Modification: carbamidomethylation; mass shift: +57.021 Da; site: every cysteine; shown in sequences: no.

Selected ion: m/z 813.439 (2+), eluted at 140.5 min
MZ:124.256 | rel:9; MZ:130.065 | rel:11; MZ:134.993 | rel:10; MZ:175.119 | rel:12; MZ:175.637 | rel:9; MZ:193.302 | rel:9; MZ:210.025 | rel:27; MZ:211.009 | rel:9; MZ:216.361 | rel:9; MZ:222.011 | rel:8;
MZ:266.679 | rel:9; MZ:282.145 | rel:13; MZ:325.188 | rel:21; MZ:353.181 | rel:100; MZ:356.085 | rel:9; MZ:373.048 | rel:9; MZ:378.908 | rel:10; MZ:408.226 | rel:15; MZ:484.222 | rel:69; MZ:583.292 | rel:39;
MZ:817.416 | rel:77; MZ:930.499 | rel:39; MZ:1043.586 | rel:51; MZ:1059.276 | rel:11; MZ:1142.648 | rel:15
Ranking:
* [Gln->pyro-Glu]-QLGAMVILGSEAQGLR 90%
Modifications: cyclisation to pyroglutamate on the N-terminus; Calculated mass: 1624.8607 Da; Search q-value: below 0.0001; Protein: tRNA/rRNA methyltransferase SpoU type domain-containing protein (LtaPh_2418100, A0A640KIY7); Protein positions: 417-432; Neutral mass: 1624.863 Da; Stretches of unproven order: Q1-G3, G9-L15
Explained peaks: 353.181 [b4] | 817.416 [y8] | 484.222 [b5] | 1043.586 [y10] | 930.499 [y9] | 583.292 [b6] | 325.188 [a4] | 1142.648 [y11] | 282.145 [b3] | 175.119 [y1]

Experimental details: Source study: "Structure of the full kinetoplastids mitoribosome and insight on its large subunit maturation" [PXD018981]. The study's record names Leishmania tarentolae and Trypanosoma cruzi cruzi. The peptides come from proteins digested with trypsin. Run on Q Exactive, fragmented with HCD.